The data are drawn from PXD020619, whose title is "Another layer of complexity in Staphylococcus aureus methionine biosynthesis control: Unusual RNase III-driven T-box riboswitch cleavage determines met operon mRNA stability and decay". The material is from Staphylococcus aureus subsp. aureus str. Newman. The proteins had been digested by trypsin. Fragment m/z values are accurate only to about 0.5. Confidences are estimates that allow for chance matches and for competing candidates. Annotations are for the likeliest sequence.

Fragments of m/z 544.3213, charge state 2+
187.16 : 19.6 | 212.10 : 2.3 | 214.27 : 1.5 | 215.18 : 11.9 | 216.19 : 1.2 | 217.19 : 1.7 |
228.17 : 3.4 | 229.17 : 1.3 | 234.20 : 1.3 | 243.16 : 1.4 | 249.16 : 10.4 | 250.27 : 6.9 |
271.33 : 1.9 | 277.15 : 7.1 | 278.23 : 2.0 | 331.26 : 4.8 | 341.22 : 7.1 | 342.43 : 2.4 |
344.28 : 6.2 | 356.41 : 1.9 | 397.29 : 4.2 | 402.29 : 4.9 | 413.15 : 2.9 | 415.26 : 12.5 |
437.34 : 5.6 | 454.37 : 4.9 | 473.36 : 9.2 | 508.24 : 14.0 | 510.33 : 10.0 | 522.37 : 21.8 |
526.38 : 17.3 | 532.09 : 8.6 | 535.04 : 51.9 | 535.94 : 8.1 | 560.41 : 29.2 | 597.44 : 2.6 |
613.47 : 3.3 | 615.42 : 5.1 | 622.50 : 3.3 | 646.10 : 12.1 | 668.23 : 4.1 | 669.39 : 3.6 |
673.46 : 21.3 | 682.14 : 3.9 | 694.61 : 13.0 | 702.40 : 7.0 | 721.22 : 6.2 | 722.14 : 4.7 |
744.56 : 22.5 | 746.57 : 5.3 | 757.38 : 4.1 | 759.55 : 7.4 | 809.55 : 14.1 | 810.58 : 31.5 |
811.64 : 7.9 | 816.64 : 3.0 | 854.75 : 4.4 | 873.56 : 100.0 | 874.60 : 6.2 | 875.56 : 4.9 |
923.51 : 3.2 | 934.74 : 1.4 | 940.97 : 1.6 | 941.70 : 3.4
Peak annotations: 331.26 = y3, 402.29 = y4, 473.36 = y5, 560.41 = y6, 673.46 = y7, 744.56 = y8, 873.56 = y9, 437.34 = y9++, 215.18 = b2, 344.28 = b3, 415.26 = b4, 615.42 = b6, 757.38 = b8, 941.70 = b10, 397.29 = b4-H2O, 510.33 = b5-H2O, 597.44 = b6-H2O, 810.58 = b9-H2O, 923.51 = b10-H2O, 187.16 = a2, 535.04 = parent-H2O++, 811.64 = b9-H2O iso1, 874.60 = y9 iso1
Rank 1: TIEAISAAAIK
Posterior probability: 99%
Modifications: none | Formula: C48H86N12O16 | Theoretical neutral mass: 1086.6285 Da | Backbone bonds with an ion: 8 of 10 | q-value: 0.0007 | Protein match: Probable tRNA sulfurtransferase (thiI, A6QHP9) | Order not shown by the fragments: T1-I2, A9-I10